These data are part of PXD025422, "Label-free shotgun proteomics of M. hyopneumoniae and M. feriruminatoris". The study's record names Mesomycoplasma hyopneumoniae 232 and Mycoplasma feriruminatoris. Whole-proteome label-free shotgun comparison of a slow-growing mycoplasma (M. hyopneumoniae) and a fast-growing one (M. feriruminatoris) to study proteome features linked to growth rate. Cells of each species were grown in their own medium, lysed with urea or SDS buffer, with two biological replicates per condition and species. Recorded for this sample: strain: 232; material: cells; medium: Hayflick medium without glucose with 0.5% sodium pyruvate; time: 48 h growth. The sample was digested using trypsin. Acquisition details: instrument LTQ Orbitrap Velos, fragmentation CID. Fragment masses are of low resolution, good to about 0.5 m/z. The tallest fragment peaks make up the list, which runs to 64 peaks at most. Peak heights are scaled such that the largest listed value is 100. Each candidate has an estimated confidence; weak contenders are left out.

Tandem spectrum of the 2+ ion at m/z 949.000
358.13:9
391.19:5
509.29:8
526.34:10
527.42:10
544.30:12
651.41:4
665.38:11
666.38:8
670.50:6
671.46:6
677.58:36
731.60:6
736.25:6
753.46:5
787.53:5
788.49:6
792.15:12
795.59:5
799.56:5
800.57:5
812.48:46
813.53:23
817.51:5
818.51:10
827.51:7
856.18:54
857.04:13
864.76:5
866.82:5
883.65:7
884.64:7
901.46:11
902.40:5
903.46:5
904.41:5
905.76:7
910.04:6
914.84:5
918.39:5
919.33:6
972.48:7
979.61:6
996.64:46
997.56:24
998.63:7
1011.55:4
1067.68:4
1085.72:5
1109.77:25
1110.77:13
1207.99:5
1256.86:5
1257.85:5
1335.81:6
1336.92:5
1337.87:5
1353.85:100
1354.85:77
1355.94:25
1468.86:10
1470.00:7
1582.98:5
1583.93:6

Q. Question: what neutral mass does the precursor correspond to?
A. 1895.985 Da, i.e. (m/z − 1.00728) × 2.

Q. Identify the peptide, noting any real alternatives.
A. SVGANDPFLAIFNEFKK 99%

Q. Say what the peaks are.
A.
b6-H2O: 526.34
b6: 544.30
y5: 665.38
y11(2+): 677.58
b8: 788.49
y13(2+): 792.15
y6: 812.48
y6 iso1: 813.53
y14-H2O(2+): 818.51
y14(2+): 827.51
y15(2+): 856.18
b9: 901.46
b9 iso1: 902.40
y16(2+): 905.76
b10: 972.48
y8-NH3: 979.61
y8: 996.64
y8 iso1: 997.56
b11-H2O: 1067.68
b11: 1085.72
y9: 1109.77
y9 iso1: 1110.77
y10: 1256.86
y11-H2O: 1335.81
y11-H2O iso1: 1336.92
y11: 1353.85
y11 iso1: 1354.85
y12: 1468.86
y12 iso1: 1470.00
y13: 1582.98
y13 iso1: 1583.93